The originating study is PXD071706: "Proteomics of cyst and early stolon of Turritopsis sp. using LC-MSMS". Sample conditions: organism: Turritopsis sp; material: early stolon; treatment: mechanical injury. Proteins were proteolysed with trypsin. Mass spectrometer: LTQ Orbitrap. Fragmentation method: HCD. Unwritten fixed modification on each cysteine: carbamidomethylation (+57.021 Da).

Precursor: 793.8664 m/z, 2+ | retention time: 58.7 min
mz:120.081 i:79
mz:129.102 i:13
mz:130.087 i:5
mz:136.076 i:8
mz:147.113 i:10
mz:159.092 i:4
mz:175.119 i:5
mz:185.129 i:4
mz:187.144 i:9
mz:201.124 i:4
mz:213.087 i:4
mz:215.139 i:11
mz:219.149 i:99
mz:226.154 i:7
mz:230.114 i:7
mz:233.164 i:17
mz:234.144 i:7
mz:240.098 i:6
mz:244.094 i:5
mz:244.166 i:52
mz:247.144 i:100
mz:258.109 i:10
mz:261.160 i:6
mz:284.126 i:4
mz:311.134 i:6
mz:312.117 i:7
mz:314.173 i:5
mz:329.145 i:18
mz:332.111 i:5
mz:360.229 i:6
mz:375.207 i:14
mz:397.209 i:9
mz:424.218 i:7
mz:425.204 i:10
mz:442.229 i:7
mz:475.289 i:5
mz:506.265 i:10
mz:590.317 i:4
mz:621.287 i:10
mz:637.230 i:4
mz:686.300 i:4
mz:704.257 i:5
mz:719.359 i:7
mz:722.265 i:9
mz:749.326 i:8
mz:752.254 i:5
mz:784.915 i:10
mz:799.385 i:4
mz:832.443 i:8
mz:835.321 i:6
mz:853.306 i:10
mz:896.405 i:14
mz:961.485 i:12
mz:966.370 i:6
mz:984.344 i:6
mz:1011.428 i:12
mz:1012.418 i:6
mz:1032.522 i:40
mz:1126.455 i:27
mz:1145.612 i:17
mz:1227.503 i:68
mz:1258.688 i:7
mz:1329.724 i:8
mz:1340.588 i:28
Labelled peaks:
* 120.081 = imm(F)
* 129.102 = y1-H2O
* 130.087 = y1-NH3
* 147.113 = y1
* 187.144 = internal-IT-CO
* 215.139 = internal-IT
* 219.149 = a2
* 226.154 = y2-H2O
* 233.164 = internal-FI-CO
* 244.094 = internal-QD
* 244.166 = y2
* 247.144 = b2
* 261.160 = internal-FI
* 332.111 = internal-TDD
* 360.229 = b3
* 375.207 = y3
* 749.326 = y6
* 896.405 = y7
* 1011.428 = y8
* 1126.455 = y9
* 1227.503 = y10
* 1340.588 = y11
Interpretation: VFITDDFQDMMPK [95%]
PTMs: none; Calculated monoisotopic mass: 1585.7157 Da; Backbone bonds with an ion: 9 of 12; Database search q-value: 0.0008; Neutral mass: 1585.718 Da; Residues the ladder does not order: V1-F2, Q8-M10